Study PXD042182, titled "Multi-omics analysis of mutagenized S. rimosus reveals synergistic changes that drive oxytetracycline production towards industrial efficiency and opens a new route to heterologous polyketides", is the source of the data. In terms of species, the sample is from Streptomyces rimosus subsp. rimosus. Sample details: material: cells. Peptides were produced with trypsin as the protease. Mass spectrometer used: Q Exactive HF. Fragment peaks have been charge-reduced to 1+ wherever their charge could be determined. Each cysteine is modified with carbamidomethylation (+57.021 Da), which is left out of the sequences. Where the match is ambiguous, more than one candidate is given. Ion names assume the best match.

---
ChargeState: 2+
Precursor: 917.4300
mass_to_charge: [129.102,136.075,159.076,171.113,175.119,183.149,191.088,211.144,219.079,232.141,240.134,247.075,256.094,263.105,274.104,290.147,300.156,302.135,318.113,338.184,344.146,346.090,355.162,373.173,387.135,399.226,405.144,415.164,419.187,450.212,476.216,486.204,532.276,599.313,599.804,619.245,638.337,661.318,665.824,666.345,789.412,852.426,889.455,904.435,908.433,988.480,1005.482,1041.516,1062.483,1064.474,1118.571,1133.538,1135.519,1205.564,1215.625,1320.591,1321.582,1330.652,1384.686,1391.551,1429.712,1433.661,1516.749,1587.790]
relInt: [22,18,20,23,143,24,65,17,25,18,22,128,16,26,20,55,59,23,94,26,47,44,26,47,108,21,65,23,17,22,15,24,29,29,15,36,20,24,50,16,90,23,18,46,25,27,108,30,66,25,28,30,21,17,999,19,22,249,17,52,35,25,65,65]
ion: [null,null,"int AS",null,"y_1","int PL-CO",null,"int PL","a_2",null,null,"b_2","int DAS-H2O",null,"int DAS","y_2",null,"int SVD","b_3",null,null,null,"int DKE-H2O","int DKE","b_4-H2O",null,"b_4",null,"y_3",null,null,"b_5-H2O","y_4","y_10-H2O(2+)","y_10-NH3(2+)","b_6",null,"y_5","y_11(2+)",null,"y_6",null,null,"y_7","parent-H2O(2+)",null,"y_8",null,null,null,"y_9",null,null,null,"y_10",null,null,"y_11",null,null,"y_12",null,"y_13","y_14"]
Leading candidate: MDASVDPLTDKEIEDR
Confidence in the match: 99%
Elemental formula: C75H124N20O31S
Calculated monoisotopic mass: 1832.8462 Da
Intensity explained: 76%
Bonds covered: 14 of 15
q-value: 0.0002
Protein: Putative pterin-4-alpha-carbinolamine dehydratase (phhB, A0ABY3YV06)
Observed mass: 1832.845 Da